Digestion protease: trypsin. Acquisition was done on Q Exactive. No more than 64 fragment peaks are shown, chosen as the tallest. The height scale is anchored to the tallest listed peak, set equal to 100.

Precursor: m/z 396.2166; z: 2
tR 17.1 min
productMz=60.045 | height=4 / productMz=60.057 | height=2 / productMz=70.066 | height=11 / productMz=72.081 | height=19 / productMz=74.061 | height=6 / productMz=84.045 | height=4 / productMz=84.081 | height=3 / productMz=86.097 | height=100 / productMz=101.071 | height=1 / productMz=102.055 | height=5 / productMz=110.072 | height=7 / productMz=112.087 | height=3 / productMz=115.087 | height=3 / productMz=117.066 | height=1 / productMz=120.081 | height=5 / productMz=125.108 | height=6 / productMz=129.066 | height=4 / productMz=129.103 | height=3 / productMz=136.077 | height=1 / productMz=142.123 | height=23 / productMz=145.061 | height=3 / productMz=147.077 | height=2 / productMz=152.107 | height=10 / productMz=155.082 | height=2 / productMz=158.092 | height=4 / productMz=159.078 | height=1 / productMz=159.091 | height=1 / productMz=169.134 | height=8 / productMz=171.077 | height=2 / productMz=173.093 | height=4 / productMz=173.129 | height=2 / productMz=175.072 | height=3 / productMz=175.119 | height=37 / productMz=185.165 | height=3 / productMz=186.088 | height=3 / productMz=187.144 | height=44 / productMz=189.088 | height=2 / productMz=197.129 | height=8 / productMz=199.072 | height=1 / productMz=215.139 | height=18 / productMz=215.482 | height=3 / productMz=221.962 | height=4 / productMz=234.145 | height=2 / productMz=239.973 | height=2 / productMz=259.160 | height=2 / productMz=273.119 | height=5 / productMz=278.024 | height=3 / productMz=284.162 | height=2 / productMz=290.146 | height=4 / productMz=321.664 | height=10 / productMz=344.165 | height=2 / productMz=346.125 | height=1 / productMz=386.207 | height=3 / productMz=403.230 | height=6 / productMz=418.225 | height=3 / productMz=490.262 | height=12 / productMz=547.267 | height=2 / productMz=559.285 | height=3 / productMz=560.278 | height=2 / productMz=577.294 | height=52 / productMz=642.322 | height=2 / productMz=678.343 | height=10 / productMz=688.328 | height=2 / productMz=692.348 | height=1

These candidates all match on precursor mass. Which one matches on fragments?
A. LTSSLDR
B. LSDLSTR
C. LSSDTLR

Chosen: A (LTSSLDR).

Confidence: very strong, 99%
Fragment ions: imm(L/I) = 86.097; y(5) = 577.294; a(2) = 187.144; y(1) = 175.119; b(2) = 215.139; y(4) = 490.262; y(6) = 678.343; b(2)-H2O = 197.129; y(3) = 403.230; imm(T) = 74.061; y(2)-NH3 = 273.119; y(2) = 290.146; imm(S) = 60.045; y(1)-NH3 = 158.092; y(5)-H2O = 559.285; imm(R-NH3) = 112.087; y(3)-NH3 = 386.207; internal SS = 175.072; internal TS-H2O = 171.077; internal SS-CO = 147.077; internal TS = 189.088; b(3)-H2O = 284.162